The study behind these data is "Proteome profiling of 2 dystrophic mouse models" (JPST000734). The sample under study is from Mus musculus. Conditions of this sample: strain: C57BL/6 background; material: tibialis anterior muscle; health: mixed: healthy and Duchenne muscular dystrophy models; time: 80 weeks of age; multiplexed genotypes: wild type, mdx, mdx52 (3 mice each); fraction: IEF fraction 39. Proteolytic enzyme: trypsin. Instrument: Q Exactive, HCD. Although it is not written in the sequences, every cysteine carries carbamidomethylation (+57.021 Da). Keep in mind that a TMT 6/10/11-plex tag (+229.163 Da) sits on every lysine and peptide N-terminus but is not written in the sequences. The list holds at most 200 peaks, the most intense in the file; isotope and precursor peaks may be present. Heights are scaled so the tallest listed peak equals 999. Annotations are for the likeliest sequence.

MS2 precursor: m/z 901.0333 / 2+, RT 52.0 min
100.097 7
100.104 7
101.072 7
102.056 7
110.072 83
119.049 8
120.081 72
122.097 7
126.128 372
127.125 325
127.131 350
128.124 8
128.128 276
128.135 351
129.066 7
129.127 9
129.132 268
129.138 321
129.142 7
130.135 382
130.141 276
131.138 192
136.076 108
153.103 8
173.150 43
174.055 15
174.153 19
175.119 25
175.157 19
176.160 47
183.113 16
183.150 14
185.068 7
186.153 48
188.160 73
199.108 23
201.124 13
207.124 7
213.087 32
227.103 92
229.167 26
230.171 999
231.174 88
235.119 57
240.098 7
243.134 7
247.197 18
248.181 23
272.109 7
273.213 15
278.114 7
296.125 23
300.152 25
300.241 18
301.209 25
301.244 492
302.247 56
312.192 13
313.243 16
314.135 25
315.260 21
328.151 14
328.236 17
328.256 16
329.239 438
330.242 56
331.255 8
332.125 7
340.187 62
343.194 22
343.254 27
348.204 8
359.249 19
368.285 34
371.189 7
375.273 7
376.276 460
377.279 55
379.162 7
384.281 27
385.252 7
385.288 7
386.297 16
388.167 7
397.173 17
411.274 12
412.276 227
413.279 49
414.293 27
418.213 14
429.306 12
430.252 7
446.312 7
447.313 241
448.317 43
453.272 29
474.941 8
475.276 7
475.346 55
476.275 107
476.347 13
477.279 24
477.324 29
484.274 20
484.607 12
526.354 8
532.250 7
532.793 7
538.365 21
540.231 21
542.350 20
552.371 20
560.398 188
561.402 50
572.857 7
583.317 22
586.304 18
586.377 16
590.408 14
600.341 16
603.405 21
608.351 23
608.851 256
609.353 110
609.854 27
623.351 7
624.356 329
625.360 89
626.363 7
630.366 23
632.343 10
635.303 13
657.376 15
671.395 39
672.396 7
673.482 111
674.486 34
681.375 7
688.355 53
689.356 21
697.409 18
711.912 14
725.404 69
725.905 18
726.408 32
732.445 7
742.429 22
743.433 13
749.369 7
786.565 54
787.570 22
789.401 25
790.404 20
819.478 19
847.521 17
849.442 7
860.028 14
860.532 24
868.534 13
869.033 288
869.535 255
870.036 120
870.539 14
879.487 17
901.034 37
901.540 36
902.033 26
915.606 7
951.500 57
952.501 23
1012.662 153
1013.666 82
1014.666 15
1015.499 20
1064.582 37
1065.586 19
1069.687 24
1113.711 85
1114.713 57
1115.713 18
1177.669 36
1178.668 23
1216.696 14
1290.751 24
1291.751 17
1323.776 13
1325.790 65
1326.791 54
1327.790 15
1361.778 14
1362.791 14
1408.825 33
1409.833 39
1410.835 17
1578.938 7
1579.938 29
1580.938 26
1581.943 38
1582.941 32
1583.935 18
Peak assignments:
* 230.17 = tag ion
* 301.24 = a1
* 376.28 = y1
* 329.24 = b1
* 130.14 = tag reporter
* 126.13 = tag reporter
* 128.14 = tag reporter
* 127.13 = tag reporter
* 624.36 = b4-CH4SO
* 127.13 = tag reporter
* 129.14 = tag reporter
* 869.03 = parent-CH4SO(2+)
* 130.14 = tag reporter
* 128.13 = tag reporter
* 129.13 = tag reporter
* 869.54 = parent-CH4SO(2+) isotope
* 447.31 = y2
* 412.28 = b2-CH4SO
* 131.14 = tag reporter
* 560.40 = y3
* 1012.66 = y7
* 870.04 = parent-CH4SO(2+) 2nd isotope
* 673.48 = y4
* 476.28 = b2
* 625.36 = b4-CH4SO isotope
* 231.17 = tag ion isotope
* 1113.71 = y8
* 1013.67 = y7 isotope
* 725.40 = b5-CH4SO
* 1325.79 = y10
* 340.19 = int(PEI)
* 1114.71 = y8 isotope
* 951.50 = b7-CH4SO
* 302.25 = a1 isotope
* 330.24 = b1 isotope
* 377.28 = y1 isotope
* 1326.79 = y10 isotope
* 786.57 = y5
* 688.36 = b4
* 561.40 = y3 isotope
* 413.28 = b2-CH4SO isotope
* 448.32 = y2 isotope
* 1409.83 = y11-CH4SO isotope
* 1064.58 = b8-CH4SO
* 901.03 = parent(2+)
* 901.54 = parent(2+) isotope
* 1177.67 = b9-CH4SO
* 674.49 = y4 isotope
* 1408.83 = y11-CH4SO
* 726.41 = b5-CH4SO isotope
* 453.27 = int(PEIL)
* 789.40 = b5
* 314.14 = int(PDT)
* 477.28 = b2 isotope
* 1290.75 = b10-CH4SO
* 1178.67 = b9-CH4SO isotope
* 952.50 = b7-CH4SO isotope
* 296.13 = int(PDT-H2O)
* 787.57 = y5 isotope
* 689.36 = b4 isotope
* 540.23 = int(PDTPE)
* 790.40 = b5 isotope
* 1015.50 = b7
* 359.25 = y1-NH3
* 1065.59 = b8-CH4SO isotope
* 1115.71 = y8 2nd isotope
* 1291.75 = b10-CH4SO isotope
* 1410.84 = y11-CH4SO 2nd isotope
* 1014.67 = y7 2nd isotope
* 1327.79 = y10 2nd isotope
* 870.54 = parent-CH4SO(2+) 3rd isotope
* 328.15 = int(TPE)
* 429.31 = y2-H2O
* 129.13 = tag reporter
* 128.12 = tag reporter
* 102.06 = imm(E)
* 129.14 = tag reporter
* 915.61 = y6
* 626.36 = b4-CH4SO 2nd isotope
Best candidate: VM(ox)PDTPEILLAK (confidence 0.99)
Mods: oxidation on M2; Formula: C76[13C]8H143N15[15N]2O23S; Monoisotopic mass: 1800.0473 Da; Precursor error: +2.7 ppm; Share of listed intensity explained: 77%; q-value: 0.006; Neutral mass: 1800.052 Da; Order not fixed by the main ion series: P3-D4